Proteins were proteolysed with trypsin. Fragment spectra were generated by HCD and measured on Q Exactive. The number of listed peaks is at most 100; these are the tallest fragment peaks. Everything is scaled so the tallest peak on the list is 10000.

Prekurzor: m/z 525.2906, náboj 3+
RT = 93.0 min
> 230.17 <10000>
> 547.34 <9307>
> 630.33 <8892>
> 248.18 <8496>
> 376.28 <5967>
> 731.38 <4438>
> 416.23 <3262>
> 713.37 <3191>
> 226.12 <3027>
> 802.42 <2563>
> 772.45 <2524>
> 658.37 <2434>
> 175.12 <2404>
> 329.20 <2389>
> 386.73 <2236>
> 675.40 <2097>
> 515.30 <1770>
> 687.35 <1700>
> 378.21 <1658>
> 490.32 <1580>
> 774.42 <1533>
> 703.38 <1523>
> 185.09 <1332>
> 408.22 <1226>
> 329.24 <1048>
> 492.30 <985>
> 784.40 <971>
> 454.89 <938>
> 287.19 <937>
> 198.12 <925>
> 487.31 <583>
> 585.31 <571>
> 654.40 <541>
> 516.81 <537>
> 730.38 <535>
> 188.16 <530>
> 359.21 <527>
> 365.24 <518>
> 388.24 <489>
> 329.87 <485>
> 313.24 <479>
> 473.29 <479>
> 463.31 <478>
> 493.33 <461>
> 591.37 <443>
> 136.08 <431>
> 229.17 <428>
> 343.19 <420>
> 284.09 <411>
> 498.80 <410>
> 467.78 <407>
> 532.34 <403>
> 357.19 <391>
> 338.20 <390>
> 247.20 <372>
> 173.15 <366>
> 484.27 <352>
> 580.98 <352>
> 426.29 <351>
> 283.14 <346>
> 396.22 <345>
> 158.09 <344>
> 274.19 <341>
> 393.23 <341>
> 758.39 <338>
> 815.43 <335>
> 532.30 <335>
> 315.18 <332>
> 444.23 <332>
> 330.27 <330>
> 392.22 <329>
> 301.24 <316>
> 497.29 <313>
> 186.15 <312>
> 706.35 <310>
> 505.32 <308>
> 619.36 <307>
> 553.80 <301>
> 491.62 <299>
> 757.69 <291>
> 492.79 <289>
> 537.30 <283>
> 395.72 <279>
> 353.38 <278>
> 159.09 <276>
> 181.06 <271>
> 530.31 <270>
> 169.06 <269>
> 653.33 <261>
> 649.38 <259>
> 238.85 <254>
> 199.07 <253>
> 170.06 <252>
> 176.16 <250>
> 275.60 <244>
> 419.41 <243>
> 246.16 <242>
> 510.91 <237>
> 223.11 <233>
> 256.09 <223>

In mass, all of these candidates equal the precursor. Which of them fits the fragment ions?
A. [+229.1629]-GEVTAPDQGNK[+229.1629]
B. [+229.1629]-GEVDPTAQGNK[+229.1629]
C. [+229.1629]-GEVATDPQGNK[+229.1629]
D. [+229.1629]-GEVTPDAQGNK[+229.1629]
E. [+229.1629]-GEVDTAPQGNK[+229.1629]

E: [+229.1629]-GEVDTAPQGNK[+229.1629]. Looking at matched b and y ions, we get 9 for A, 9 for B, 11 for C, 8 for D and 13 for E.

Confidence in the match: 0.99
Fragment ions:
internal-PQ-28: 198.12
internal-PQ: 226.12
cleaved tag: 230.17
internal-PQG: 283.14
b1: 287.19
y4(2+): 338.20
y1: 376.28
y5-17(2+): 378.21
y5(2+): 386.73
a2: 388.24
b2: 416.23
y2-17: 473.29
a3: 487.31
y2: 490.32
b3-18: 497.29
b3: 515.30
y3-17: 530.31
y3: 547.34
b4: 630.33
y4-17: 658.37
y4: 675.40
a5: 703.38
b5-18: 713.37
b5: 731.38
y5: 772.45
a6: 774.42
b6-18: 784.40
b6: 802.42